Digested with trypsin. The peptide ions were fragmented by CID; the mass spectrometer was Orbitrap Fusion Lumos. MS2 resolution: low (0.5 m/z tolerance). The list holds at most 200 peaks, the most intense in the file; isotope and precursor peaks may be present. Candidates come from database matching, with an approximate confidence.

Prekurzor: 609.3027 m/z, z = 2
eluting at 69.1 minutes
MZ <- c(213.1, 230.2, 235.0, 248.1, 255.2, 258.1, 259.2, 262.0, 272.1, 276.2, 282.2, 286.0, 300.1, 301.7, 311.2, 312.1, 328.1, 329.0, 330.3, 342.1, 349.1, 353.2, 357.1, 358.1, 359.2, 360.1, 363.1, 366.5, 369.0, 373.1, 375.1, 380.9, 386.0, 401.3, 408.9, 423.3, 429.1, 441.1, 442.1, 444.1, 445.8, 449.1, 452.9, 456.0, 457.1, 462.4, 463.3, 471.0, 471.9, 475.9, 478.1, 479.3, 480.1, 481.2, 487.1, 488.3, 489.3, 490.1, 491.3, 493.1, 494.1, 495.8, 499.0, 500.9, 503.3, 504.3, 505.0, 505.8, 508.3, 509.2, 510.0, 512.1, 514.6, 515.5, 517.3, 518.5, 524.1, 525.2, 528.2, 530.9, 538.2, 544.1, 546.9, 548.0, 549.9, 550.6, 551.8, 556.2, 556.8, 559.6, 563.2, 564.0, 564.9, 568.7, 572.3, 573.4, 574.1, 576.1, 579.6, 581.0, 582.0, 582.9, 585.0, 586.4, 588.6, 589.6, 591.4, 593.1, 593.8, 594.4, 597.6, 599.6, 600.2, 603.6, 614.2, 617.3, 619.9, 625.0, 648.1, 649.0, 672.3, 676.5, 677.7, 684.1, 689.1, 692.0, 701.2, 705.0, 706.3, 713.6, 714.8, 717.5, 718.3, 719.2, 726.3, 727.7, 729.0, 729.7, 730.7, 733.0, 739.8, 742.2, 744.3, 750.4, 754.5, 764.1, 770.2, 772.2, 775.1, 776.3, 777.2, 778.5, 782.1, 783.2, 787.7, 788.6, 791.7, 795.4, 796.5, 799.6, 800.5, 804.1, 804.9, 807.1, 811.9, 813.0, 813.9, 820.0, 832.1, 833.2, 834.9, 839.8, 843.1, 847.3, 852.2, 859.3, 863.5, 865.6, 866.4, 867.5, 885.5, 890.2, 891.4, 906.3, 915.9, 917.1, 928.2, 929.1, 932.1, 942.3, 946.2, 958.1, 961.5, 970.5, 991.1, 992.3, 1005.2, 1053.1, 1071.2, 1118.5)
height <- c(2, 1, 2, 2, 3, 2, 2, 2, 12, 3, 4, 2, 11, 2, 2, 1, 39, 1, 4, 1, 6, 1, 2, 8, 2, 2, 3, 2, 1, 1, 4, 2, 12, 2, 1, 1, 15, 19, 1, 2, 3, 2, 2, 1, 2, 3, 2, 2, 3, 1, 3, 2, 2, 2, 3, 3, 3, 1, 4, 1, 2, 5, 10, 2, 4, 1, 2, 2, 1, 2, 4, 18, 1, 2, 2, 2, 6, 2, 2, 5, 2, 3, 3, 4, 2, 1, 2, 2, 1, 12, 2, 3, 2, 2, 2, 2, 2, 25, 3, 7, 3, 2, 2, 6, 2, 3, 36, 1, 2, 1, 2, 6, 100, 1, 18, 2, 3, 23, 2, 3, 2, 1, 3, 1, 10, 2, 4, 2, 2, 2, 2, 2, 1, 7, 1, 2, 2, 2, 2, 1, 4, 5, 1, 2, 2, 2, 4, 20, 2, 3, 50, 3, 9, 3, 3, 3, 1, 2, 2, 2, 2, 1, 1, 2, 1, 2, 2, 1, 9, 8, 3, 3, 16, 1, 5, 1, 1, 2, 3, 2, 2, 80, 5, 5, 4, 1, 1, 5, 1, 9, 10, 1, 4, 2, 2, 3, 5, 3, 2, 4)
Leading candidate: VC[Nethylmaleimide]LYDLNPR, 99%
Molecular formula: C54H84N14O16S
Theoretical neutral mass: 1216.5910 Da
Intensity explained: 42%
Peaks accounted for:
y2 272.1
a2 300.1
b2 328.1
y3 386.0
b3 441.1
b3 isotope 442.1
y4 499.0
y8 2+ 559.6
a4 576.1
parent-H2O 2+ 600.2
y5 614.2
b5-H2O 701.2
b5 719.2
y6 777.2
b6 832.1
y7 890.2
y7 isotope 891.4
b7 946.2